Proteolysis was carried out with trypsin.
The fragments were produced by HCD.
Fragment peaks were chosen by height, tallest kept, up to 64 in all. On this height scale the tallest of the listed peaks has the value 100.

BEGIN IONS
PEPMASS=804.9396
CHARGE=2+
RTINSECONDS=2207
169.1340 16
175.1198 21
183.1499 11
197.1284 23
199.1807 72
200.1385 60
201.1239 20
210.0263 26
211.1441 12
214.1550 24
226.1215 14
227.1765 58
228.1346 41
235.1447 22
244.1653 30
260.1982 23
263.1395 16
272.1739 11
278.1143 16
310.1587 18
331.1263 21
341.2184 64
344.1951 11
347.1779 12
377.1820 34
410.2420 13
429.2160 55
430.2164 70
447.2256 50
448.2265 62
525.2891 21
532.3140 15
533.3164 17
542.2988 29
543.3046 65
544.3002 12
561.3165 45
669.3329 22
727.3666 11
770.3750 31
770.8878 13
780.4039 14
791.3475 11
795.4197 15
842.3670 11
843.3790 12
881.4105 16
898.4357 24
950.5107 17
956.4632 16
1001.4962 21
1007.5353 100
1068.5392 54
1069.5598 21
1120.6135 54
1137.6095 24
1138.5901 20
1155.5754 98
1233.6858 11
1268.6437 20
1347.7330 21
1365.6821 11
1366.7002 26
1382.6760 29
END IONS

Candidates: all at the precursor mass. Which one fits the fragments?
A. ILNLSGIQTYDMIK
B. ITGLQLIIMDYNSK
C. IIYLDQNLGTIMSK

The answer is ILNLSGIQTYDMIK, option A.

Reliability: very high, 99%
Labelled peaks: {"a(2)": 199.1807, "b(2)": 227.1765, "y(2)": 260.1982, "b(3)": 341.2184, "y(5)": 669.3329, "y(6)": 770.3750, "y(7)-17": 881.4105, "y(7)": 898.4357, "y(9)": 1068.5392, "y(10)": 1155.5754, "y(11)": 1268.6437, "y(12)-17": 1365.6821, "y(12)": 1382.6760}